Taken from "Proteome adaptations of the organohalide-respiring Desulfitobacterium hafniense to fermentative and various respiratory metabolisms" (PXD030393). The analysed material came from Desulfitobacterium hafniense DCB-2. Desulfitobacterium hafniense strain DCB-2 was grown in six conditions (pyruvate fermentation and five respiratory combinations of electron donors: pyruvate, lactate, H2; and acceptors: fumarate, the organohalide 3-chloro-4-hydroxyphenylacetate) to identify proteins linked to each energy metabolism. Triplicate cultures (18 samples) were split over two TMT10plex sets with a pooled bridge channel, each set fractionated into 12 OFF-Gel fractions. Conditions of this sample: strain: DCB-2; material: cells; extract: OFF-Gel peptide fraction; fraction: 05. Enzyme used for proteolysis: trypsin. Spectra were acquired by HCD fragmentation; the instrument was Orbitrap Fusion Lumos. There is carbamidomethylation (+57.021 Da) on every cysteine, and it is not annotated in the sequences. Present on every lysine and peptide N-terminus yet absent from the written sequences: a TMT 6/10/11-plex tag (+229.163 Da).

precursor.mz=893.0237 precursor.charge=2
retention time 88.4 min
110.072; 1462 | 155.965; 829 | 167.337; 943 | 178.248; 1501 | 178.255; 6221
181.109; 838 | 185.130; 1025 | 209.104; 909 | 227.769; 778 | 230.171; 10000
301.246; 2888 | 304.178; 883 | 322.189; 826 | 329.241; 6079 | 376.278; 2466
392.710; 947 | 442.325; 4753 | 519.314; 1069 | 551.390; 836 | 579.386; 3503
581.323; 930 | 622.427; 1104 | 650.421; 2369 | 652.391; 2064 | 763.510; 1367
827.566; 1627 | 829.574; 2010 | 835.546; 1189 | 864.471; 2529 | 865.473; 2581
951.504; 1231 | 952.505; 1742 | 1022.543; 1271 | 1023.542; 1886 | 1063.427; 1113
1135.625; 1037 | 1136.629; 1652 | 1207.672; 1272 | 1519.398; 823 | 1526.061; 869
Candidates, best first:
1) VLHALASPDFEK | almost certain
Modified residues: only the fixed ones | Elemental formula: C77[13C]8H135N17[15N]2O22 | Theoretical neutral mass: 1784.0238 Da | Explained intensity: 64% | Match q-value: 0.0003 | Organism: Desulfitobacterium hafniense | Neutral mass: 1784.033 Da
Assignments:
y1: 376.278
y3: 652.391
y5: 864.471
y6: 951.504
y7: 1022.543
y8: 1135.625
b1: 329.241
b2: 442.325
b3: 579.386
b4: 650.421
b5: 763.510
a1: 301.246
a3: 551.390
a4: 622.427
HA-CO internal: 181.109
AL internal: 185.130
HA internal: 209.104
LHA internal: 322.189
H immonium: 110.072
whole tag: 230.171
y5 isotope: 865.473